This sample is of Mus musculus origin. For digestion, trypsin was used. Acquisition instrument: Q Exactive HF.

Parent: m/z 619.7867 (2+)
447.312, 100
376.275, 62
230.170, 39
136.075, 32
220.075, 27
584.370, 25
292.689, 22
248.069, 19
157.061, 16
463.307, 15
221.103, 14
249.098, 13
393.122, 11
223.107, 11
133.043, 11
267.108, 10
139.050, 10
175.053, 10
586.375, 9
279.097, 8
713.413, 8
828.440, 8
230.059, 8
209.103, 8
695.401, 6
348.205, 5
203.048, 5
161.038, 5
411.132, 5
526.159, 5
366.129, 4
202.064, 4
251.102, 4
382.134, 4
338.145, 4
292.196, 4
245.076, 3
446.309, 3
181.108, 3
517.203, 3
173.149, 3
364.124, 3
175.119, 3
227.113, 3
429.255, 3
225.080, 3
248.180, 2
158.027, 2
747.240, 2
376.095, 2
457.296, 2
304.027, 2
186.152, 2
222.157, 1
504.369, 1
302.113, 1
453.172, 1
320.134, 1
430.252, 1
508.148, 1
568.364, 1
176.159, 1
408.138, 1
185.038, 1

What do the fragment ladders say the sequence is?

Given a precursor m/z of 619.7867 and a charge of 2+, the neutral mass equals 1237.559 Da.

The y ions, taken from the C-terminus, build up from water plus a proton (19.018):
y1 376.275: +357.257 = K(+229.16)
y2 447.312: +71.037 = A
y3 584.370: +137.058 = H
y4 713.413: +129.043 = E
y5 828.440: +115.027 = D
Last y -> MH+ (whole peptide): 410.13 = unidentified residues

The b series goes from the N-terminus, and its starting value is a proton (1.007):
b2 248.069: +247.062 = a gap that may be C(+57.02) + S (this step gives no order)
b3 411.132: +163.063 = Y
b4 526.159: +115.027 = D

These steps get as far as [247.062]YDEHAK[TMT6plex], leaving the gaps open.

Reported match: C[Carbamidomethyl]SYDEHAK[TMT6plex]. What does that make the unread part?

247.062: C[Carbamidomethyl]S, 247.063 by calculation
Calculated mass 1237.560 Da; observed 1237.559 Da.

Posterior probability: 99%
Matched peaks:
133.043 → a1
136.075 → Y immonium
181.108 → internal-HA-CO
209.103 → internal-HA
220.075 → a2
223.107 → internal-SY-CO
230.059 → b2-H2O
230.170 → tag ion
245.076 → internal-DE
248.069 → b2
249.098 → internal-EH-H2O
251.102 → internal-SY
267.108 → internal-EH
279.097 → internal-YD
320.134 → internal-EHA-H2O
338.145 → internal-EHA
348.205 → y4-H2O^2
364.124 → internal-DEH-H2O
366.129 → internal-SYD
376.275 → y1
382.134 → internal-DEH
393.122 → b3-H2O
408.138 → internal-YDE
411.132 → b3
447.312 → y2
453.172 → internal-DEHA
508.148 → b4-H2O
526.159 → b4
584.370 → y3
695.401 → y4-H2O
713.413 → y4
828.440 → y5